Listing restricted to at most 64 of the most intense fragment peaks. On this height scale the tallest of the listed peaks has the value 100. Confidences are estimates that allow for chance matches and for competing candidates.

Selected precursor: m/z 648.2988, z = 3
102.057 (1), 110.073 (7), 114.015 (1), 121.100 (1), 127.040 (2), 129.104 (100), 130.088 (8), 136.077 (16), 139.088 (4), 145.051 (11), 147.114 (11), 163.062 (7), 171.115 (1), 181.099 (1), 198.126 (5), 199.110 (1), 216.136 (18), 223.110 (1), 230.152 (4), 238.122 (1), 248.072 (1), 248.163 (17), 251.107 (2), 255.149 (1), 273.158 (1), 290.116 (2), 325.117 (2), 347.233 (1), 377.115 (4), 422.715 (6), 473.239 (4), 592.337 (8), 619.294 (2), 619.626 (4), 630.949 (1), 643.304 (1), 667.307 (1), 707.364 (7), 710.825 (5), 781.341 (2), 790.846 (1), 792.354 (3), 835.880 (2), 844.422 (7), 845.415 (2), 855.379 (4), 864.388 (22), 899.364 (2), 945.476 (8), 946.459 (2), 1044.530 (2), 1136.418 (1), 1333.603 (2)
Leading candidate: KSGKEC(+57.02)SLVDMMMPSDK (confidence 60%)
Measured neutral mass: 1941.875 Da
Assigned peaks: 147.11: y1 +K, 835.88: y14^2+, 864.39: y15^2+ +G, 216.14: b2 +KS, 273.16: b3 +G, 129.10: y1-H2O, 130.09: y1-NH3, 855.38: y15-H2O^2+, 198.13: b2-H2O, 199.11: b2-NH3, 255.15: b3-H2O, 377.12: int. EC(+57.02)S, 102.06: imm E

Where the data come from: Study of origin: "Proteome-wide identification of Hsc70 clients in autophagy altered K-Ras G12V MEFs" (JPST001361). The biological source of the sample is Mus musculus. Recorded for this sample: strain: mouse embryonic fibroblasts, K-Ras G12V; material: cells; extract: Hsc70 co-immunoprecipitation. Digested with trypsin. Measured on Q Exactive.